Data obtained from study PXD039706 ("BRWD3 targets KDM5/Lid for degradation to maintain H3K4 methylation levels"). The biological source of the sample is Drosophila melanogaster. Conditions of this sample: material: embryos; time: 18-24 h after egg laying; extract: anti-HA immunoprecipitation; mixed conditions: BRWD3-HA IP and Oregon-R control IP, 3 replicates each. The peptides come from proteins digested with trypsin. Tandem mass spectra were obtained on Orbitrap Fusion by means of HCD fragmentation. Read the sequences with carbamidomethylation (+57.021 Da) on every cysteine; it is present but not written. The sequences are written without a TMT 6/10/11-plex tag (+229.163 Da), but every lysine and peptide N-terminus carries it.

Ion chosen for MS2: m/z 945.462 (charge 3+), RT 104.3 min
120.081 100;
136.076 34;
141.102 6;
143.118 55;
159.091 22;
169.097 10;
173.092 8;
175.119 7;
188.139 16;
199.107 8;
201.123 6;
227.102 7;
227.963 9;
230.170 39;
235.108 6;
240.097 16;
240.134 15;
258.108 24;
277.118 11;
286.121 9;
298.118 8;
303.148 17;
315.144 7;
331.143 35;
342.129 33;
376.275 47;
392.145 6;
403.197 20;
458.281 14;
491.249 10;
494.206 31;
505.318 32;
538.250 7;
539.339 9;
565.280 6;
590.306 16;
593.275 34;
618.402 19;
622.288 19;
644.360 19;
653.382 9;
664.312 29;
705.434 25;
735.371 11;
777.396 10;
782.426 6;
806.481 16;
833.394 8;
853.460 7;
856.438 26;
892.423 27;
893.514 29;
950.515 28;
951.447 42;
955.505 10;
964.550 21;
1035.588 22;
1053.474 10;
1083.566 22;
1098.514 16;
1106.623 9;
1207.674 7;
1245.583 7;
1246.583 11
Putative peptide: LDWPDVQIFMGSYGYGADGGMIGR, probability 0.80
Observed mass: 2833.364 Da
Ions assigned: {"imm. F": 120.08, "whole tag": 230.17, "imm. Y": 136.08, "b5": 856.44, "b7": 1083.57, "imm. W": 159.09, "b3": 644.36, "y6": 590.31, "b2": 458.28, "b6": 955.51, "y11": 1053.47, "y9": 833.39, "y1": 175.12}